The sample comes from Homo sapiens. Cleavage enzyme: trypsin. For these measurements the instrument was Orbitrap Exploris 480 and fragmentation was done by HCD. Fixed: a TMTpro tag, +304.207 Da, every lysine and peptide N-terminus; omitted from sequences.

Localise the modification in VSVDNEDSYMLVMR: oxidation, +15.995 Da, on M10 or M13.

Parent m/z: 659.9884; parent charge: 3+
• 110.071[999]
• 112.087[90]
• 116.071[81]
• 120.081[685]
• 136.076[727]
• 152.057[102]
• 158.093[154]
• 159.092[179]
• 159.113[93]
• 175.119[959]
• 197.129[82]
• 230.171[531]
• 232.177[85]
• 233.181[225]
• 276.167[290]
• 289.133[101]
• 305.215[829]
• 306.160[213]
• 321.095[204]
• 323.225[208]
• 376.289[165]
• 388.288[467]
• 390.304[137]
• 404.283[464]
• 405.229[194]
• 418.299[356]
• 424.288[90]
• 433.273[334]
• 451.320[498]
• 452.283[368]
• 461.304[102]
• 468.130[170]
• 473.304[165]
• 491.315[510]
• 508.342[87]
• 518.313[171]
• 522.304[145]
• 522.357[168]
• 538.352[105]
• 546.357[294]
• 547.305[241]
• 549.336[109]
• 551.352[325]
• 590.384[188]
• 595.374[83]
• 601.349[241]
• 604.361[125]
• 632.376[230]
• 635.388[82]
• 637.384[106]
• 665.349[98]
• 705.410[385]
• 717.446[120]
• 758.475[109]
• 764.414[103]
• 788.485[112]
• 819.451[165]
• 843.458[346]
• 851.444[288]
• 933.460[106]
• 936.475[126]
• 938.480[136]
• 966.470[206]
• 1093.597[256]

Checked against y2 at 306.160, y3 at 405.229 and y4 at 518.313: M10 fits, no fit for M13. M10 carries the modification: VSVDNEDSYM[Oxidation]LVMR.

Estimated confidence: 0.99
Labelled peaks:
112.087: immonium R-NH3
136.076: immonium Y
158.093: y1-NH3
175.119: y1
289.133: y2-NH3
305.215: cleaved tag
306.160: y2
376.289: a1
404.283: b1
405.229: y3
473.304: b2-H2O
491.315: b2
518.313: y4
590.384: b3
601.349: y5-CH4SO
665.349: y5
705.410: b4
764.414: y6-CH4SO
819.451: b5
851.444: y7-CH4SO
966.470: y8-CH4SO